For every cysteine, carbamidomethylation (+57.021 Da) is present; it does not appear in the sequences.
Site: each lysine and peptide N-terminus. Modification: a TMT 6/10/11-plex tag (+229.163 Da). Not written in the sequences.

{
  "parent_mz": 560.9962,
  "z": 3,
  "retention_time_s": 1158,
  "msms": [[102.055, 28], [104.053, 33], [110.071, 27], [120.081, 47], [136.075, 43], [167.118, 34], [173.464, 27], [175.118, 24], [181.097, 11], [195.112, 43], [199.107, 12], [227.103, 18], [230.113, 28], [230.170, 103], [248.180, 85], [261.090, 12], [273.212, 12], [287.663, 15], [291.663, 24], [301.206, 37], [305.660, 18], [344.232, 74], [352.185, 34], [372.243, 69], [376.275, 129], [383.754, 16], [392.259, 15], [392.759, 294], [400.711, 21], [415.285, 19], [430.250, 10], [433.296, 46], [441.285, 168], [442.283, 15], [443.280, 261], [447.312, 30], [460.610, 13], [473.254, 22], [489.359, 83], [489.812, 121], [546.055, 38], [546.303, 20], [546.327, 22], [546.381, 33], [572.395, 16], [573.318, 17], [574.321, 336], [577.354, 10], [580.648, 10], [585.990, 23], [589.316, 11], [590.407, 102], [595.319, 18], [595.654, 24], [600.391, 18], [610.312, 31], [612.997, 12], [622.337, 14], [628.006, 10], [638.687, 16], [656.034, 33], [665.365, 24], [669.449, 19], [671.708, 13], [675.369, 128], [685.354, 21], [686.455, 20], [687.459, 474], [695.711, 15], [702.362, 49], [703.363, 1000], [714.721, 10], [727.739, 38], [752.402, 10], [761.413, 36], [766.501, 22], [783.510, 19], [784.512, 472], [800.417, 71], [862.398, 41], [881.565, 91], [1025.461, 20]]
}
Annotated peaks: immonium E 102.06; immonium M 104.05; internal PP-CO 167.12; internal PT-H2O 181.10; internal PP 195.11; internal PT 199.11; internal EP 227.10; tag ion 230.17; internal ME 261.09; a1 273.21; b1 301.21; y4++ 344.23; b2 372.24; y1 376.28; y5-H2O++ 383.75; y5++ 392.76; a3 415.29; y6++ 441.29; b3 443.28; y2 489.36; y7++ 489.81; a4 546.33; y3-H2O 572.40; b4 574.32; y3 590.41; y4-H2O 669.45; a5 675.37; b5-H2O 685.35; y4 687.46; b5 703.36; y5-H2O 766.50; y5 784.51; b6 800.42; y6 881.57
Candidates, best first:
#1 AAAMEPPPPTLK: almost certain
Precursor error: -1.1 ppm
Share of listed intensity explained: 79%
Cleavages seen: 11 of 11
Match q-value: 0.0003
Source protein: Vacuolar protein sorting-associated protein 1 (CTHT_0061810, G0SFF0)
Position in protein: 587-598
Protein's organism: Chaetomium thermophilum
Precursor neutral mass: 1679.967 Da
Stretches of unproven order: none

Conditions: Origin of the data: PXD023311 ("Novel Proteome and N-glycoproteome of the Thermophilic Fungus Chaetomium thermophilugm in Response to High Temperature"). Taxon: Thermochaetoides thermophila. Recorded for this sample: strain: CGMCC 3.17990; material: mycelium; medium: CCM medium; time: 3 days growth; temperature: 30, 50 and 55 °C mixed in one TMT set; fraction: 6. For digestion, trypsin was used. Acquisition: HCD on Q Exactive Plus.